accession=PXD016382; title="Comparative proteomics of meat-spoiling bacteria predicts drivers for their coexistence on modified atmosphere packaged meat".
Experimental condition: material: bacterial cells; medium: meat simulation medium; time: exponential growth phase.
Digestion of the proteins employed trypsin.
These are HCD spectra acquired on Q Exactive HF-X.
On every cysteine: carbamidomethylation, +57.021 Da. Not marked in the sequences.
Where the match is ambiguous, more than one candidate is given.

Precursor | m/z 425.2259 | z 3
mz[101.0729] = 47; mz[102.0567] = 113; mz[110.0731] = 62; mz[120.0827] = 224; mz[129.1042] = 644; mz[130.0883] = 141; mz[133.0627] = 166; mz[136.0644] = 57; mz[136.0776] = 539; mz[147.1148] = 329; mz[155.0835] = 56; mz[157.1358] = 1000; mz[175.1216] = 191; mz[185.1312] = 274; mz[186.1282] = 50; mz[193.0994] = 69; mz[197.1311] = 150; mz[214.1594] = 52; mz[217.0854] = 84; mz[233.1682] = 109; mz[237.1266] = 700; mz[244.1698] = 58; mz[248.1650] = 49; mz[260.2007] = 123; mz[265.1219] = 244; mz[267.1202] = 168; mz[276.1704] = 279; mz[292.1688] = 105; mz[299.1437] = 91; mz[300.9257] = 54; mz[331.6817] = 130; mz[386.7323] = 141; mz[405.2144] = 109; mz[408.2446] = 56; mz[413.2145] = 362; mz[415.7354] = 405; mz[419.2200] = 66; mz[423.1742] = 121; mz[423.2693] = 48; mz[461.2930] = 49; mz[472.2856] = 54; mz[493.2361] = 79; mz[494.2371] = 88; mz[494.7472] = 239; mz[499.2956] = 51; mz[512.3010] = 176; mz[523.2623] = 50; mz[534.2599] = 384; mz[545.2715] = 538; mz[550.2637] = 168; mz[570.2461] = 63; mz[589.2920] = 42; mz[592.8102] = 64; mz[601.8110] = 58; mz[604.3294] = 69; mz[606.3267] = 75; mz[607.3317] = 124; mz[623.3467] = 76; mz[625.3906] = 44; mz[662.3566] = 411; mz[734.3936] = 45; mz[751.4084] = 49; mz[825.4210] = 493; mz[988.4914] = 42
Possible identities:
1. ALTYYKEETR (99%)
Mods: none
Error: +16.3 ppm
Protein's organism: Carnobacterium maltaromaticum
Order taken from the database: none
Peak identities: 175.1216 (y(1)); 276.1704 (y(2)); 405.2144 (y(3)); 534.2599 (y(4)); 662.3566 (y(5)); 331.6817 (y(5)++); 825.4210 (y(6)); 413.2145 (y(6)++); 988.4914 (y(7)); 494.7472 (y(7)++); 545.2715 (y(8)++); 601.8110 (y(9)++); 185.1312 (b(2)); 592.8102 (y(9)-H2O++); 157.1358 (a(2)); 419.2200 (precursor-H2O+++); 237.1266 (internal TY-CO); 265.1219 (internal TY); 292.1688 (internal YK); 102.0567 (imm. E); 136.0776 (imm. Y)